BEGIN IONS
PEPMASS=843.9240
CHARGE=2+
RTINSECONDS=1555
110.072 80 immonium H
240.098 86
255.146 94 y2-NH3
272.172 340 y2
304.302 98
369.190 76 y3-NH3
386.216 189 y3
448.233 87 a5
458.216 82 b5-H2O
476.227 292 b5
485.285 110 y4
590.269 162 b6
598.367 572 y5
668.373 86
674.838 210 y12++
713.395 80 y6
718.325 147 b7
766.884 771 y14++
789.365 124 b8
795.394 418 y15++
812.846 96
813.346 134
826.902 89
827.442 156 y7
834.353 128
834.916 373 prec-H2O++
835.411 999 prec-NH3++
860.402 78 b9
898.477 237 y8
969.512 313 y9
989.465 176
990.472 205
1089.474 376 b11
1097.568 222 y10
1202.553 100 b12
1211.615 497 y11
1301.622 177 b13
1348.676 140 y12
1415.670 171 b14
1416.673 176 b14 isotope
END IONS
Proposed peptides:
  PGPSHNQAANDIVNPR (near certain, 99%)
Chemical formula: C70H111N25O24 | Theoretical neutral mass: 1685.8234 Da | Backbone bonds with an ion: 13 of 15 | Taxon: Homo sapiens | Precursor neutral mass: 1685.833 Da | Residues whose order the peaks leave open: P3-S4, P15-R16

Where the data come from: Taxon: Homo sapiens. Conditions of this sample: strain: U2OS; material: cells; method: Q Exactive HF. Peptides were generated by digestion with trypsin. MS2 fragmentation method: HCD.